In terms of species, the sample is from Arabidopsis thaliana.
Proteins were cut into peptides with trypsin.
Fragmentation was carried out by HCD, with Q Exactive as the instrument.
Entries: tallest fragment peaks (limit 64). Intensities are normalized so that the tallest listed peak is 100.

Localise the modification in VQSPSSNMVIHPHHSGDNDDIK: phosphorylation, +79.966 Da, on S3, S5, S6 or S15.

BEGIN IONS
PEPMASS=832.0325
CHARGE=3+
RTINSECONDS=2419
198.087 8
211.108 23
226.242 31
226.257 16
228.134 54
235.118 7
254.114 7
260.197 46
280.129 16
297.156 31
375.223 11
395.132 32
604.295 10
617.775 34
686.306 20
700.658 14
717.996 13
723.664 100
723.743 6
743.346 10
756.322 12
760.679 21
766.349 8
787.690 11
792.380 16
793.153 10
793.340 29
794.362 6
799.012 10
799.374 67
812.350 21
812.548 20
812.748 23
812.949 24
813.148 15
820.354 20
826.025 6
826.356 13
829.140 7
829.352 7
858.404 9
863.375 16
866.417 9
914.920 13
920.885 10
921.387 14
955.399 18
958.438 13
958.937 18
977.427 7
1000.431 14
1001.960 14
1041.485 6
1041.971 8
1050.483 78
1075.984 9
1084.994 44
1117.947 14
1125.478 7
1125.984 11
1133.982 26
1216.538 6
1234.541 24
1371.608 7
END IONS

Site: S3. Peptide: VQS(+79.97)PSSNMVIHPHHSGDNDDIK. There is a fit between b3 at 395.132, y18 2+ at 1001.960 and y19 2+ at 1050.483 and S3, and none between b3 at 395.132, y18 2+ at 1001.960 and y19 2+ at 1050.483 and S5. The modification must be on S3, not on S6, to fit b3 at 395.132, y18 2+ at 1001.960 and y19 2+ at 1050.483. Agreement with b3 at 395.132, y11 2+ at 617.775 and y19 2+ at 1050.483 is found for S3 but not for S15.

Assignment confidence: 99%
Ion assignments:
211.108: b2-NH3
228.134: b2
235.118: int(HP)
260.197: y2
297.156: b3-H3PO4
375.223: y3
395.132: b3
604.295: y5
617.775: y11 2+
686.306: y12 2+
700.658: y19 3+
756.322: y20 3+
792.380: y14 2+
799.012: y21 3+
799.374: precursor-H3PO4 3+
826.025: precursor-H2O 3+
826.356: precursor-NH3 3+
863.375: y8
914.920: y16 2+
958.438: y17 2+
958.937: y17 2+ 13C
1000.431: y9
1001.960: y18 2+
1041.485: y19-H2O 2+
1041.971: y19-NH3 2+
1050.483: y19 2+
1084.994: y20-H3PO4 2+
1117.947: b20 2+
1125.478: y20-NH3 2+
1125.984: y20-NH3 2+ 13C
1133.982: y20 2+
1216.538: y11-H2O
1234.541: y11
1371.608: y12